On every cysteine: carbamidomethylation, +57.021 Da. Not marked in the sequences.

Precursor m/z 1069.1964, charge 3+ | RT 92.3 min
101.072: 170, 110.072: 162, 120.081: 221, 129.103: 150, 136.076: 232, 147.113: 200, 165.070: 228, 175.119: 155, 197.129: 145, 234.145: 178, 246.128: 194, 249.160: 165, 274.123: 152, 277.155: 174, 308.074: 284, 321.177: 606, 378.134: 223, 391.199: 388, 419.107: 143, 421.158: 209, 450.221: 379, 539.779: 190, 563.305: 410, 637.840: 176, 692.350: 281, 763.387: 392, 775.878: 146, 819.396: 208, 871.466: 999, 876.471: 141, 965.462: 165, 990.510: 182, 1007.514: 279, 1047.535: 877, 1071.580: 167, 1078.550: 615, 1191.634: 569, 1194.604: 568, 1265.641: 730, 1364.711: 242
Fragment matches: 147.113 [y1], 234.145 [y2], 321.177 [y3], 450.221 [y4], 563.305 [y5], 692.350 [y6], 763.387 [y7], 876.471 [y8], 990.510 [y9], 1047.535 [y10], 1194.604 [y11], 1265.641 [y12], 1364.711 [y13], 1007.514 [b9], 1078.550 [b10], 539.779 [b10++], 1191.634 [b11], 129.103 [y1-H2O], 637.840 [b12-H2O++], 775.878 [b14-H2O++], 246.128 [CL-CO internal], 274.123 [CL internal], 308.074 [M[+15.9949]C internal], 378.134 [TEM[+15.9949] internal], 421.158 [M[+15.9949]CL internal], 101.072 [Imm-Q], 110.072 [Imm-H], 120.081 [Imm-F]
Candidate: LLGIHCQNAALTEM[+15.9949]CLVAFGNLAELESSK
Confidence: 99%
Modified residues: oxidation on M14
Theoretical neutral mass: 3204.5617 Da
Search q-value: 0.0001
Residues whose order the peaks leave open: L1-A9, T12-L16

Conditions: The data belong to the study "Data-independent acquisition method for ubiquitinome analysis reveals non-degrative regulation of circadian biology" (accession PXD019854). This sample is of Homo sapiens origin. Lysis in SDC buffer, reduction/alkylation, trypsin/LysC digestion; basic reversed-phase fractionation into 96 fractions concatenated into pools; K-ε-GG antibody diGly enrichment; nanoLC (50 cm C18) on Q Exactive HF-X, DDA Top12 HCD for library. The sample: strain: U2OS; material: cells; treatment: MG132 (proteasome inhibitor); dose: 10 µM; time: 4 h; medium: DMEM with 10% fetal bovine serum; extract: diGly (K-ε-GG) antibody enrichment; fraction: pool P2. Proteins were subjected to digestion with trypsin. Frag. method: HCD.